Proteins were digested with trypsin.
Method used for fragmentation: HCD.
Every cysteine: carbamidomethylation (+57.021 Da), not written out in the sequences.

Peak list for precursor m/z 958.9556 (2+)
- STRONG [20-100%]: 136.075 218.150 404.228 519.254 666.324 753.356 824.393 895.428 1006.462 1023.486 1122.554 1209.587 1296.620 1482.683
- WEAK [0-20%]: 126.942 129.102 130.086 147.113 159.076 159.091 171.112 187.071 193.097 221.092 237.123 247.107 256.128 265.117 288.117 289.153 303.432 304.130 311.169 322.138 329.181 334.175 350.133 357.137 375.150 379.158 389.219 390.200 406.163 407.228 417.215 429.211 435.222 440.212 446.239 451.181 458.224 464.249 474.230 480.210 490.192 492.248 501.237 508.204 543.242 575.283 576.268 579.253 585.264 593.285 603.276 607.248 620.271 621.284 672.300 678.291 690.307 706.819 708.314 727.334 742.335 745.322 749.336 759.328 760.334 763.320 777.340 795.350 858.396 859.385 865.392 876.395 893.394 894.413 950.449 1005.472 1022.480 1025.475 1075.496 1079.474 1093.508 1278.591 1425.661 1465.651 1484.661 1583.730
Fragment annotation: 147.113 -> y1 +K, 218.150 -> y2 +A, 404.228 -> y3 +W, 519.254 -> y4 +D, 666.324 -> y5 +F, 753.356 -> y6 +S, 824.393 -> y7 +A, 895.428 -> y8 +A, 1023.486 -> y9 +Q, 1122.554 -> y10 +V, 1209.587 -> y11 +S, 1296.620 -> y12 +S, 1425.661 -> y13 +E, 1482.683 -> y14 +G, 1583.730 -> y15 +T, 171.112 -> b2 +LG, 334.175 -> b3 +Y, 435.222 -> b4 +T, 492.248 -> b5 +G, 621.284 -> b6 +E, 708.314 -> b7 +S, 795.350 -> b8 +S, 894.413 -> b9 +V, 1022.480 -> b10 +Q, 1093.508 -> b11 +A, 129.102 -> y1-H2O, 130.086 -> y1-NH3, 1006.462 -> y9-NH3, 1465.651 -> y14-NH3, 865.392 -> y16-NH3²⁺, 417.215 -> b4-H2O, 474.230 -> b5-H2O, 603.276 -> b6-H2O, 690.307 -> b7-H2O, 777.340 -> b8-H2O, 1075.496 -> b11-H2O, 407.228 -> a4, 464.249 -> a5, 159.076 -> int TG, 187.071 -> int GE, 193.097 -> int GY-CO, 221.092 -> int GY, 237.123 -> int YT-CO, 247.107 -> int YT-H2O, 265.117 -> int YT, 288.117 -> int TGE, 304.130 -> int GYT-H2O, 322.138 -> int GYT, 350.133 -> int SFD, 375.150 -> int TGES, 379.158 -> int GYTG, 451.181 -> int YTGE, 136.075 -> immonium Y, 159.091 -> immonium W
Proposed sequence: LGYTGESSVQAASFDWAK, probability 99%
Formula: C86H125N21O29
Calculated monoisotopic mass: 1915.8952 Da
Precursor error: +0.8 ppm
Share of listed intensity explained: 84%
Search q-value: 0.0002
Measured neutral mass: 1915.897 Da